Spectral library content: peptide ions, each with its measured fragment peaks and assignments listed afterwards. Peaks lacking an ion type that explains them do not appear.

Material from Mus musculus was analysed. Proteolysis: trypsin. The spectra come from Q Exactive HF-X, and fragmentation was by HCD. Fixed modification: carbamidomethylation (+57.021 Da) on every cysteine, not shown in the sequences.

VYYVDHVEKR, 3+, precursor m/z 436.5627
102.055	97	imm(E)
110.072	222	imm(H)
136.076	999	imm(Y)
175.119	410	y1
235.144	700	a2
263.139	120	b2
303.214	251	y2
334.696	228	y5²⁺
392.210	178	y6²⁺
432.259	111	y3
441.744	229	y7²⁺
523.275	598	y8²⁺
531.331	119	y4
604.808	271	y9²⁺
668.387	152	y5
783.411	292	y6
882.476	131	y7
P(correct): 99%